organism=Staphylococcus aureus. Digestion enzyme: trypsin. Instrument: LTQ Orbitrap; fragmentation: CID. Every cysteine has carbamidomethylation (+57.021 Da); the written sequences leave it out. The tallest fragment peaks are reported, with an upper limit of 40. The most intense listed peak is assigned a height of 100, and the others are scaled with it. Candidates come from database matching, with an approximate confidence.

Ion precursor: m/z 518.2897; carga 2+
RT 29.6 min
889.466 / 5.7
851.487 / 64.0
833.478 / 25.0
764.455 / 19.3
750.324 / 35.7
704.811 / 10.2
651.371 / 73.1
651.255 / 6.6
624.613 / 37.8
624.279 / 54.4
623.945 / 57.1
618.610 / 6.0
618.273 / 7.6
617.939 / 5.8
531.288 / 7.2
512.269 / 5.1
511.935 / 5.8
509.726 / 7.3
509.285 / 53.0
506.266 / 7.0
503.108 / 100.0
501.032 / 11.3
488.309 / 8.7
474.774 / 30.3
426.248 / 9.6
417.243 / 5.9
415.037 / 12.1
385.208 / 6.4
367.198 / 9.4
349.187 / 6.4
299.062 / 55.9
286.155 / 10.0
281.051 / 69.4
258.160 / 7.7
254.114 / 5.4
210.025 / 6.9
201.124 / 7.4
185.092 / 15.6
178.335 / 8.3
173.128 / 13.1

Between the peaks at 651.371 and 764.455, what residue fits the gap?
Gap: 113.084 | Match: leucine or isoleucine (L/I) | Residue mass: 113.084

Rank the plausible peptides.
SPSIYEVIK [99%]

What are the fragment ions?
b2 (185.092); b3-H2O (254.114); b4-H2O (367.198); b4 (385.208); y7-H2O^2+ (417.243); y7^2+ (426.248); y8^2+ (474.774); y4 (488.309); prec-H2O^2+ (509.285); y5 (651.371); y6 (764.455); y7-H2O (833.478); y7 (851.487); b8 (889.466)